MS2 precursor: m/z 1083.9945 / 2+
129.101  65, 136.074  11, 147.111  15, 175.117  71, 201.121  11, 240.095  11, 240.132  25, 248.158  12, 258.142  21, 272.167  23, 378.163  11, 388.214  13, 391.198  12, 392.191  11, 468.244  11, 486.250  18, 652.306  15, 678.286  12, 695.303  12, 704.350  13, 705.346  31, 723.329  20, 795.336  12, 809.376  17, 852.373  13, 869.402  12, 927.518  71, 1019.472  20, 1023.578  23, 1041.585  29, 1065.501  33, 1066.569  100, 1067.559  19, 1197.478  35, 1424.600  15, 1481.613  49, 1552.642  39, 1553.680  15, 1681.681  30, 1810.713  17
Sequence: VEKEEAGGGISEEEAAQYDR
Match probability: 90%
Modified residues: none
Calculated mass: 2165.9713 Da
Precursor mass error: +1.5 ppm
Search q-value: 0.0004
Taxon: Homo sapiens
Measured neutral mass: 2165.974 Da
Peak labels:
129.101  65 ?, 136.074  11 imm Y, 147.111  15 ?, 175.117  71 y1, 201.121  11 a2, 240.095  11 ?, 240.132  25 internal-GIS-H2O, 248.158  12 ?, 258.142  21 internal-GIS, 272.167  23 ?, 378.163  11 ?, 388.214  13 ?, 391.198  12 ?, 392.191  11 ?, 468.244  11 b4-H2O, 486.250  18 b4, 652.306  15 y5, 678.286  12 ?, 695.303  12 ?, 704.350  13 ?, 705.346  31 ?, 723.329  20 y6, 795.336  12 ?, 809.376  17 ?, 852.373  13 y7, 869.402  12 ?, 927.518  71 ?, 1019.472  20 ?, 1023.578  23 ?, 1041.585  29 ?, 1065.501  33 ?, 1066.569  100 ?, 1067.559  19 ?, 1197.478  35 y10, 1424.600  15 y13, 1481.613  49 y14, 1552.642  39 y15, 1553.680  15 ?, 1681.681  30 y16, 1810.713  17 ?

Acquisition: Species sampled: Homo sapiens. Experimental condition: strain: HEK293T; material: cells; genotype: overexpression of Flag-tagged Amuc_2172; treatment: bait: Flag-Amuc_2172; extract: anti-Flag immunoprecipitation. The digesting enzyme was trypsin. The fragmentation method was HCD, and the measurements were made on Orbitrap Fusion Lumos.